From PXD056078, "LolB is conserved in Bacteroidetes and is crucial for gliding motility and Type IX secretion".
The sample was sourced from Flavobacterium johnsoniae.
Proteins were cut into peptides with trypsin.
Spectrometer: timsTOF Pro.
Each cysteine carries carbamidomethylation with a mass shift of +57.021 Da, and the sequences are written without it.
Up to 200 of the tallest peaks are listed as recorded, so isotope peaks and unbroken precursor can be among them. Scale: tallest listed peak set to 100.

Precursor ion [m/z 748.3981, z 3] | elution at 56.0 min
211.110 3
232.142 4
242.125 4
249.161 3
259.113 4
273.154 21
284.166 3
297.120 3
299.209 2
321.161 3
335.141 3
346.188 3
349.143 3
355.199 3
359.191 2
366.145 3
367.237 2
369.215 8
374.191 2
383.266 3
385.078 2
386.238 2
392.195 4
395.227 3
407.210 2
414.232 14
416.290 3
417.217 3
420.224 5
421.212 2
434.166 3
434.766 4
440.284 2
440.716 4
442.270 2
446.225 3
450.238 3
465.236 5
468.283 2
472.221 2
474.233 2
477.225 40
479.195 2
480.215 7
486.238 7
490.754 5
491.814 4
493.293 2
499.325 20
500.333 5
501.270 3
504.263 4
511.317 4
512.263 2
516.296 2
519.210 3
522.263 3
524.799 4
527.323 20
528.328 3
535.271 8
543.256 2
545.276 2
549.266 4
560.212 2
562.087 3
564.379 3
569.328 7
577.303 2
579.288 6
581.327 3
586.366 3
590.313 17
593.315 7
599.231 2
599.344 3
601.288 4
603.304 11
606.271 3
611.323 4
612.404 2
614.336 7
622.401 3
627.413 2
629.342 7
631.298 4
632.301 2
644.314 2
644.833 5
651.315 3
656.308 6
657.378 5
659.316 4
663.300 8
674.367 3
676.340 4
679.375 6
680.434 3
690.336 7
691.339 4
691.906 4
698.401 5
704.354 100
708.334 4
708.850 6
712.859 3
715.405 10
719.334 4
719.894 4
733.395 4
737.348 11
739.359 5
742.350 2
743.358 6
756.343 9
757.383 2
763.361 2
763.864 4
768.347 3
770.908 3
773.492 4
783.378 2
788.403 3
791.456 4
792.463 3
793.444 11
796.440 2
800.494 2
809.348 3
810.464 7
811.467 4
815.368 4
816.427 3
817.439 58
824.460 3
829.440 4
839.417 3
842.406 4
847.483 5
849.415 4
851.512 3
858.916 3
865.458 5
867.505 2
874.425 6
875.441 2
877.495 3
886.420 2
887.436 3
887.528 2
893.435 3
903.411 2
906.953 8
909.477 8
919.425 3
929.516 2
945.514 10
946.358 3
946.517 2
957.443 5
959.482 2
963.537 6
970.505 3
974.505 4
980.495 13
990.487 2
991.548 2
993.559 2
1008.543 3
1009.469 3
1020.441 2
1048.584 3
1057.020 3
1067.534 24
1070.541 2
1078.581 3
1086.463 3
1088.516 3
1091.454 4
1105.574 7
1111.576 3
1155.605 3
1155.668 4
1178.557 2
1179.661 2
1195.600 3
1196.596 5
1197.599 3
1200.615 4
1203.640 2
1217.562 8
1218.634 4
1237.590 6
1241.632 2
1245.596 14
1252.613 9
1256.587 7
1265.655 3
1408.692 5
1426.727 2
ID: SGGVLISTLYGGASYLNLMNGR (very likely, 90%)
Modifications: none
Elemental formula: C98H159N27O31S
Monoisotopic mass: 2242.1416 Da
Mass error: +13.7 ppm
Matched intensity: 38%
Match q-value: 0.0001
Protein: TonB-linked outer membrane protein, SusC/RagA family (SAMN05444388_11739, A0A1M5VFT2)
Location: 877-898
Order not shown by the fragments: G2-L5, S7-T8, G21-R22
Peak labels:
232.142 y2
346.188 y3
383.266 GVLI internal
386.238 a5
414.232 b5
465.236 STLY internal
477.225 y4
490.754 y8++
499.325 a6
500.333 a6 isotope
527.323 b6
528.328 b6 isotope
590.313 y5
704.354 y6
708.334 y13++
715.405 b8
810.464 b9-H2O
811.467 b9-H2O isotope
817.439 y7
858.916 y16++
906.953 y17-NH3++
980.495 y8
991.548 b10
1048.584 b11
1067.534 y9
1078.581 y21++
1105.574 b12
1178.557 y11-NH3
1195.600 y11
1252.613 y12
1408.692 b15-H2O
1426.727 b15